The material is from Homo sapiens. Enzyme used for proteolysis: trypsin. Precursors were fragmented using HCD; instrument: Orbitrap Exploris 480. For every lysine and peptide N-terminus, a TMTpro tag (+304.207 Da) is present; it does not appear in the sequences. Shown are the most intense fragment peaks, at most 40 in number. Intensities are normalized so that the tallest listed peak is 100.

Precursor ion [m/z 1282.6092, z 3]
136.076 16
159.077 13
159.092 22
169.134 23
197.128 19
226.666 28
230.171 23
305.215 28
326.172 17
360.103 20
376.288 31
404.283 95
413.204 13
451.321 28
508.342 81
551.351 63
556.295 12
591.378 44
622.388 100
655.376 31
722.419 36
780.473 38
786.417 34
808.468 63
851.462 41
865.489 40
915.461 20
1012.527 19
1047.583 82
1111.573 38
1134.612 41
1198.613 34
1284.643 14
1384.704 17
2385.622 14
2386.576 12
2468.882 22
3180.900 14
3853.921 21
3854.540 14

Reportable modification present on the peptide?
Yes, specifically oxidation on M6 and oxidation on M27.

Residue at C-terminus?
Lysine, symbol K.

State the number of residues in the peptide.
Residue count: 29.

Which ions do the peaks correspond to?
* 451.321 = y(1) +K
* 508.342 = y(2) +G
* 655.376 = y(3) +M(+15.99)
* 786.417 = y(4) +M
* 915.461 = y(5) +E
* 1111.573 = y(7) +PV
* 556.295 = y(7)++
* 1198.613 = y(8) +S
* 1384.704 = y(9) +W
* 404.283 = b(1) +V
* 551.351 = b(2) +F
* 622.388 = b(3) +A
* 808.468 = b(4) +W
* 865.489 = b(5) +G
* 1012.527 = b(6) +M(+15.99)
* 1284.643 = b(9) +GTN
* 591.378 = y(3)-CH4SO
* 722.419 = y(4)-CH4SO
* 851.462 = y(5)-CH4SO
* 1047.583 = y(7)-CH4SO
* 1134.612 = y(8)-CH4SO
* 376.288 = a(1)
* 780.473 = a(4)
* 159.077 = internal-GT
* 169.134 = internal-PV-CO
* 197.128 = internal-PV
* 326.172 = internal-PVE
* 360.103 = internal-DED
* 413.204 = internal-SPVE
* 136.076 = immonium Y
* 159.092 = immonium W
* 305.215 = cleaved tag

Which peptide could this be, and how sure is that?
VFAWGM(+15.99)GTNYQLGTGQDEDAWSPVEMM(+15.99)GK
Confidence: confident, 98%

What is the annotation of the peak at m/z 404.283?
m/z 404.283 is assigned as b(1), that is, the first residue (V), charge 1+.

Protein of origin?
Regulator of chromosome condensation (RCC1, P18754), residues 366 to 394.

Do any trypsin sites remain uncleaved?
Zero missed sites.

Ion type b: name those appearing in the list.
b1, b2, b3, b4, b5, b6 and b9.